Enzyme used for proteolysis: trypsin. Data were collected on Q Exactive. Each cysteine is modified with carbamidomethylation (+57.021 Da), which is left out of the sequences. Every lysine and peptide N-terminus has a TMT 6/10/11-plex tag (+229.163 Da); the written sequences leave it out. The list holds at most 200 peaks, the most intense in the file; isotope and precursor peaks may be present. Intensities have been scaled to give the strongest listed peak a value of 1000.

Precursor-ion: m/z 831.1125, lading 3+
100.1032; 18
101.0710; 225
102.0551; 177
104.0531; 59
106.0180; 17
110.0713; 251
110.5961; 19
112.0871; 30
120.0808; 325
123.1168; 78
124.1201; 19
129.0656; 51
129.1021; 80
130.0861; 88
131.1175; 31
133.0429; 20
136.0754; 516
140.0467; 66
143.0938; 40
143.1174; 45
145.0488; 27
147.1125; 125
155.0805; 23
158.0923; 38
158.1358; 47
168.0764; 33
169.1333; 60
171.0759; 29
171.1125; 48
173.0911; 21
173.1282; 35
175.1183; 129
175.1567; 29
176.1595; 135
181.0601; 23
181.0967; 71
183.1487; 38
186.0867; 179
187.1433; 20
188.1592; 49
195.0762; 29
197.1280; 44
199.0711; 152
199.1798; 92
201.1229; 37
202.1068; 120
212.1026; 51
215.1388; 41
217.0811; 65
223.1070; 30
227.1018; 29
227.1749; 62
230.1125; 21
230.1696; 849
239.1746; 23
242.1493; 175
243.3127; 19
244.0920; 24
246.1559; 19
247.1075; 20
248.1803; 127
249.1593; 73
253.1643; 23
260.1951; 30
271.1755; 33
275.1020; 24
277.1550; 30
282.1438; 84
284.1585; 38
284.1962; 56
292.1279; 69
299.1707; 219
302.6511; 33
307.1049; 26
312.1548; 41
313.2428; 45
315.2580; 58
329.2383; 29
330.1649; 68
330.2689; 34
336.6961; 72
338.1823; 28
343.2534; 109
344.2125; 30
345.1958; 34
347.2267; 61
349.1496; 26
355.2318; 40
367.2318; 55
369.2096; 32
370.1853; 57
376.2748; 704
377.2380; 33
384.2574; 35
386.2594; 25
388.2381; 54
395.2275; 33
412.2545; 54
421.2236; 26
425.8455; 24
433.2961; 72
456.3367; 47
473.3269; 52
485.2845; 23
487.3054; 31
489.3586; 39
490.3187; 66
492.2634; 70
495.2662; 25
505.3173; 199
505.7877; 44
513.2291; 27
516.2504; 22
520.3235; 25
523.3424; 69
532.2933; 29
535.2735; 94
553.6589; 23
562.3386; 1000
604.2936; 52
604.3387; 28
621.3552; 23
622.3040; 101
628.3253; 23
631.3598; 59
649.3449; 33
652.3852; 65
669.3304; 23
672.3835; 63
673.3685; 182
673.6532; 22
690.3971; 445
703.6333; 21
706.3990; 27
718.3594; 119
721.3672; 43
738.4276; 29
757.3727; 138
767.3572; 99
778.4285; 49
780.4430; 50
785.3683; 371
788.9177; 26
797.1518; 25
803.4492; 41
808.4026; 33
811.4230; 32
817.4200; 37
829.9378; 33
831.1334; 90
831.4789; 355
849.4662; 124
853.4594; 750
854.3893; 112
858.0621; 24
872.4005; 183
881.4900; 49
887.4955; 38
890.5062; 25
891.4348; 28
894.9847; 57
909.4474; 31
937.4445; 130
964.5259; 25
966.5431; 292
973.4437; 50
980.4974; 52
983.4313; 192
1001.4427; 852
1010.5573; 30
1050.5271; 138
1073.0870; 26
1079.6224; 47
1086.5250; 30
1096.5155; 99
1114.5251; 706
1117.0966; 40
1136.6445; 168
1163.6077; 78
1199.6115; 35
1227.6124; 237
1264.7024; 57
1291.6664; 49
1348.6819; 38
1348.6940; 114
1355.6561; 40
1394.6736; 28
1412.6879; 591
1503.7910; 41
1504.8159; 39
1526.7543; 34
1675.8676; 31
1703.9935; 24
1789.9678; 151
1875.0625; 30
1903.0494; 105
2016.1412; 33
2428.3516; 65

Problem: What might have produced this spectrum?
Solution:
1. GTM(+15.99)SYSELLQGLLYQGEK | almost certain, 99%

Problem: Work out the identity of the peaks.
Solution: 101.07 immonium Q, 102.06 immonium E, 104.05 immonium M, 136.08 immonium Y, 143.12 int GL-CO, 158.09 int QG-CO, 171.11 int GL, 186.09 int QG, 199.07 int SE-H2O, 199.18 int LL-CO, 217.08 int SE, 227.17 int LL, 230.17 tag ion, 242.15 int LQ, 249.16 int LY-CO, 253.16 y2^2, 277.16 int LY, 284.20 int GLL, 292.13 int YQ, 299.17 int LQG, 312.15 int SEL-H2O, 330.16 int SEL, 336.70 y4-H2O^2, 349.15 int YQG, 355.23 int LLQ, 376.27 y1, 388.24 b2, 412.25 int LLQG, 487.31 y2-H2O, 505.32 y2, 535.27 b3, 562.34 y3, 604.29 b4-H2O, 622.30 b4, 672.38 y4-H2O, 673.37 y4-NH3, 690.40 y4, 721.37 b5-CH4SO, 757.37 a5, 767.36 b5-H2O, 785.37 b5, 808.40 b6-CH4SO, 853.46 y5, 854.39 b6-H2O, 872.40 b6, 937.44 b7-CH4SO, 966.54 y6, 973.44 a7, 983.43 b7-H2O, 1001.44 b7, 1050.53 b8-CH4SO, 1079.62 y7, 1086.53 a8, 1096.52 b8-H2O, 1114.53 b8, 1136.64 y8, 1163.61 b9-CH4SO, 1199.61 a9, 1227.61 b9, 1264.70 y9, 1291.67 b10-CH4SO, 1348.69 b11-CH4SO, 1355.66 b10, 1394.67 b11-H2O, 1412.69 b11

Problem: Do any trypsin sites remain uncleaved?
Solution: None were missed.